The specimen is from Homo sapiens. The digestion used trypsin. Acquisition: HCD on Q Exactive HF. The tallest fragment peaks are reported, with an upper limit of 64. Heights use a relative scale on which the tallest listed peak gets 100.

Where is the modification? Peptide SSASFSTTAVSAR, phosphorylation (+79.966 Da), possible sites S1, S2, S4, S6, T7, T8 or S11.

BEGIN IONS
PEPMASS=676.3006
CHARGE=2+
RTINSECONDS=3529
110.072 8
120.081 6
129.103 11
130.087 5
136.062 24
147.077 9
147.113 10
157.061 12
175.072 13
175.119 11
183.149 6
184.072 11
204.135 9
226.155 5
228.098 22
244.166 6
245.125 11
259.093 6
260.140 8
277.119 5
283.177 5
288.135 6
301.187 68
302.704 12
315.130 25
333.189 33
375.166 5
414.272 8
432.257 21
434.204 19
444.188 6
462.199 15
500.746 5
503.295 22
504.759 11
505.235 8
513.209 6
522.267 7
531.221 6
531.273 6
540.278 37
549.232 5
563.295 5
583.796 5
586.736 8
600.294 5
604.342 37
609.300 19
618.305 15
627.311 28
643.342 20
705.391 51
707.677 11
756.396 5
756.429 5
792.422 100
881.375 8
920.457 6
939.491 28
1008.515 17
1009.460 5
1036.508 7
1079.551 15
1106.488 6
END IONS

b2 at 175.072 and y10 at 1106.488 can be explained by S4 but not by S2. Checked against y8 at 792.422 and y9 at 939.491: S4 fits, no fit for S6. Ion(s) b2 at 175.072 and y10 at 1106.488: match for S4, no match for S1. The residue carrying it is S4: SSAS(+79.97)FSTTAVSAR.

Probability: 99%
Labelled peaks:
  792.422 y8
  705.391 y7
  540.278 y11-H3PO4++
  604.342 y6
  333.189 y3
  939.491 y9
  627.311 parent-H3PO4++
  315.130 b4-H3PO4
  503.295 y5
  228.098 b3-H2O
  432.257 y4
  1008.515 y10-H3PO4
  462.199 b5-H3PO4
  1079.551 y11-H3PO4
  175.072 b2
  157.061 b2-H2O
  175.119 y1
  504.759 y10-H3PO4++
  147.077 a2
  1106.488 y10
  120.081 F immonium
  549.232 b6-H3PO4
  583.796 y12-H3PO4++